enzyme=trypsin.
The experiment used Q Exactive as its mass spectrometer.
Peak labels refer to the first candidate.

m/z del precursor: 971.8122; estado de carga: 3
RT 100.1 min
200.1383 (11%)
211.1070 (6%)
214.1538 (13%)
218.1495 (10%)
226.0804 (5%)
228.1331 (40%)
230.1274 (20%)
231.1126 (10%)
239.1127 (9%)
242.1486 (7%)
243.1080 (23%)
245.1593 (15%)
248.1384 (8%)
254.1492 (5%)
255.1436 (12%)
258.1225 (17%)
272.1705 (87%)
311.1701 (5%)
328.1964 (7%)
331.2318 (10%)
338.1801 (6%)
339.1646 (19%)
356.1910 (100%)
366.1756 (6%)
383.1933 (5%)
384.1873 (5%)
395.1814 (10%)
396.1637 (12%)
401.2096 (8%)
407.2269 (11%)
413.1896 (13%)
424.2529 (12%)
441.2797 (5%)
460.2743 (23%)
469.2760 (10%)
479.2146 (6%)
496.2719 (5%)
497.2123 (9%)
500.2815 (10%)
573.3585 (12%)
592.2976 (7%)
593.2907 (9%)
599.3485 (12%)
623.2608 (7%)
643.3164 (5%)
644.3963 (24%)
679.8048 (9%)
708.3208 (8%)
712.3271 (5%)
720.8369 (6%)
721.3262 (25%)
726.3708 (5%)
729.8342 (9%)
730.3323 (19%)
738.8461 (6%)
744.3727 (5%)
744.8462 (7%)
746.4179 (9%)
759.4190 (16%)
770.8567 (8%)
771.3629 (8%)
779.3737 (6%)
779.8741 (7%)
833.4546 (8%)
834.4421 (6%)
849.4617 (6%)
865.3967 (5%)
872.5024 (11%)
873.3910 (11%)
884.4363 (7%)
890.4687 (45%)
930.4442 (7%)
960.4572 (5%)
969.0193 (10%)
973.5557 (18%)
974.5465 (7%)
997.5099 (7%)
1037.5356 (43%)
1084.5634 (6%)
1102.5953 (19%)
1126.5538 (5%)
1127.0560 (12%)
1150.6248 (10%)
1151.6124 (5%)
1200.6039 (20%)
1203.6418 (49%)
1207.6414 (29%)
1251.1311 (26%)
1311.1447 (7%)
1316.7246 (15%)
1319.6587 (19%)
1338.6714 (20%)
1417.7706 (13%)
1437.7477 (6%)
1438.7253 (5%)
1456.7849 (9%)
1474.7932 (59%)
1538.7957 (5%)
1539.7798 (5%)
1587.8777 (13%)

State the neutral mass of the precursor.
The m/z less the proton mass (1.00728), all multiplied by 3, is 2912.415 Da.

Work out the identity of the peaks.
mz,ion
272.1705,y(2) +PR
401.2096,y(3) +E
500.2815,y(4) +V
599.3485,y(5) +V
746.4179,y(6) +F
833.4546,y(7) +S
890.4687,y(8) +G
1037.5356,y(9) +F
1150.6248,y(10) +L
1207.6414,y(11) +G
1338.6714,y(12) +M
1437.7477,y(13) +V
1538.7957,y(14) +T
969.0193,y(17)++ +REL
1127.0560,y(20)++ +SND
1200.6039,y(21)++ +F
1251.1311,y(22)++ +T
1319.6587,y(23)++ +H
413.1896,b(3) +QFH
738.8461,b(12)++
255.1436,y(2)-NH3
384.1873,y(3)-NH3
1311.1447,y(23)-NH3++
258.1225,b(2)-H2O
395.1814,b(3)-H2O
396.1637,b(3)-NH3
497.2123,b(4)-NH3
730.3323,b(6)-H2O
623.2608,b(10)-NH3++
679.8048,b(11)-NH3++
729.8342,b(12)-H2O++
779.3737,b(13)-H2O++
779.8741,b(13)-NH3++
873.3910,b(15)-H2O++
930.4442,b(16)-NH3++
248.1384,a(2)
239.1127,HT internal

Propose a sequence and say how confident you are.
1. QFHTFSNDRELTVMGLFGSFVVEPR, high

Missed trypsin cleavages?
The peptide has 1, after R9.

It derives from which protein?
Plastocyanin-like domain-containing protein (NITMOv2_3660, A0A0K2GHG0), residues 279 to 303.

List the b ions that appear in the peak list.
b3 and b12.